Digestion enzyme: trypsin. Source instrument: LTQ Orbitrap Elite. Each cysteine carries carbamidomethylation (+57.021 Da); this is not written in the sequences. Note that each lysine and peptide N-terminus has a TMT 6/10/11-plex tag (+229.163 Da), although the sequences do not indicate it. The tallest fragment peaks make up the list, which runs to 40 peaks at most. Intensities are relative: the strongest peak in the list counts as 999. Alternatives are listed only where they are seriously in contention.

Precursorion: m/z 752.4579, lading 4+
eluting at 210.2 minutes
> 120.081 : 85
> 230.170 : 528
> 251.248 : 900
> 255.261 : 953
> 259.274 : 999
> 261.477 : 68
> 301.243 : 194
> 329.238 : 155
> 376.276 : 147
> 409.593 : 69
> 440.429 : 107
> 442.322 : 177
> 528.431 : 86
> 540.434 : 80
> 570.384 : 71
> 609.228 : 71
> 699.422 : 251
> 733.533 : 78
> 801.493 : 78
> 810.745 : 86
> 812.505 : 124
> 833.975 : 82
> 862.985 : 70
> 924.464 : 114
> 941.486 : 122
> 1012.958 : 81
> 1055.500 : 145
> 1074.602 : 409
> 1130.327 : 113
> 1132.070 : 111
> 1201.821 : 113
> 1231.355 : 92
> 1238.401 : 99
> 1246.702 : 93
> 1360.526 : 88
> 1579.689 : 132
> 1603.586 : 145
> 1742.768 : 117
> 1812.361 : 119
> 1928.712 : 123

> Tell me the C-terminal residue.
The residue is lysine (K).

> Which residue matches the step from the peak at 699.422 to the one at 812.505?
Peak-to-peak difference 113.083; matches leucine or isoleucine (L/I), residue mass 113.084.

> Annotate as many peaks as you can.
mz,ion
376.28,y1 +K
733.53,y2 +K
1201.82,y6
329.24,b1 +V
442.32,b2 +L
570.38,b3 +Q
699.42,b4 +E
812.51,b5 +I
1074.60,b7 +FD
301.24,a1
120.08,imm. F
230.17,cleaved tag

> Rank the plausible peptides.
VLQEIFDMEKNIELIKK 0.99

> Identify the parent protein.
Tektin (MGAL_10B026084, A0A8B6GHQ1), residues 420 to 436.